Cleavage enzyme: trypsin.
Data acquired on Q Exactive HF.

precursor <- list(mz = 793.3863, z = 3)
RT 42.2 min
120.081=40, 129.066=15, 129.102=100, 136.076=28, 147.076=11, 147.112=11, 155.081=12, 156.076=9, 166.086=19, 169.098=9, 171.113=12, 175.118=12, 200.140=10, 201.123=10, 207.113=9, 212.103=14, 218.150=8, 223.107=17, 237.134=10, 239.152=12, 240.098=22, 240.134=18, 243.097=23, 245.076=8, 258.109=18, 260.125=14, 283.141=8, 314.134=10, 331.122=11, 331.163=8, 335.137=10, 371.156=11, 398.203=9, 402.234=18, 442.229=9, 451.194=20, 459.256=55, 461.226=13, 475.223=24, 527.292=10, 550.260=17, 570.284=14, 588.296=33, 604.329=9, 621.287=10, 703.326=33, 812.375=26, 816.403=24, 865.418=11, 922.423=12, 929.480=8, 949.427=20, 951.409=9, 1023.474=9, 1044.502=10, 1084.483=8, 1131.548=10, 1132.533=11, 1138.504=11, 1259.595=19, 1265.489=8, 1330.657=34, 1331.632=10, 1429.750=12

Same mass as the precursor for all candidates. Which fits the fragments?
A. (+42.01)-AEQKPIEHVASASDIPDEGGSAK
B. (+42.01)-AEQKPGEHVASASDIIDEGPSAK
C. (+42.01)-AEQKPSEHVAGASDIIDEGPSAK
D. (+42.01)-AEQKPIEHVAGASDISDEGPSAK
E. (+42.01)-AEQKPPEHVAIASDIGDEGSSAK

C fits best.

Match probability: 0.99
Explained peaks:
147.112: y1
218.150: y2
402.234: y4
459.256: y5
588.296: y6
703.326: y7
816.403: y8
929.480: y9
1044.502: y10
1131.548: y11
1259.595: y13
1330.657: y14
243.097: b2
371.156: b3
812.375: b7
949.427: b8
475.223: b8++
129.102: y1-H2O
200.140: y2-H2O
201.123: y2-NH3
442.229: y5-NH3
570.284: y6-H2O
314.134: internal-PSE
331.122: internal-GASD
451.194: internal-PSEH
550.260: internal-PSEHV